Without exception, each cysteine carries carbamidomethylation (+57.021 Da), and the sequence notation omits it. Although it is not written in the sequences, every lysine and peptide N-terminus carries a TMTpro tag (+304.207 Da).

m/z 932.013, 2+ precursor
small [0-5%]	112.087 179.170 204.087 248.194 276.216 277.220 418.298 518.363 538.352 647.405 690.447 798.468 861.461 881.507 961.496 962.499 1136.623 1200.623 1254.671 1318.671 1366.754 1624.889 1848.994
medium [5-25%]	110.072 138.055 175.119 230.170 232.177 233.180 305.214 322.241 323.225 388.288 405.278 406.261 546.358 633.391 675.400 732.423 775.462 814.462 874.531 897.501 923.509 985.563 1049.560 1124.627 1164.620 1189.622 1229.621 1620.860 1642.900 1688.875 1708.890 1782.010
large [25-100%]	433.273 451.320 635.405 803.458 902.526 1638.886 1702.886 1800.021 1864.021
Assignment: QLEGAVM(+15.99)YP(+15.99)SK - tentative, 45%
Neutral mass: 1862.011 Da
Assigned peaks:
305.214,cleaved tag
405.278,a1
433.273,b1
451.320,y1
518.363,a2
538.352,y2
546.358,b2
633.391,y3-H2O
647.405,a3
675.400,b3
732.423,b4
775.462,a5
803.458,b5
814.462,y4
874.531,a6
897.501,y5-CH4SO
902.526,b6
961.496,y5
985.563,b7-CH4SO
1049.560,b7
1124.627,y8-CH4SO
1366.754,y10-CH4SO

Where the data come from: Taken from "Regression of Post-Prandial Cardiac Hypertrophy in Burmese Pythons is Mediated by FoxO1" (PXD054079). Derived from Python bivittatus. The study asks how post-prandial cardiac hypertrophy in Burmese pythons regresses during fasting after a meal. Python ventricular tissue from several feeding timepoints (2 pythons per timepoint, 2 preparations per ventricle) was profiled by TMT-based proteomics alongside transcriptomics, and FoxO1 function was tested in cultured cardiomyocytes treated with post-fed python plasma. Ventricle lysed in SDS buffer, reduced/alkylated, SP3 digestion with Lys-C/trypsin, TMTpro 16-plex labelling, high-pH reversed-phase fractionation into 12 fractions, nano C18 LC on Q Exactive HF-X, HCD MS2 data-dependent top-15. Recorded for this sample: material: heart ventricle tissue; mixed: pooled feeding timepoints (TMT multiplex). Digested with trypsin. Measurements were performed with Q Exactive HF-X as the instrument. Fragment peaks have been charge-reduced to 1+ wherever their charge could be determined.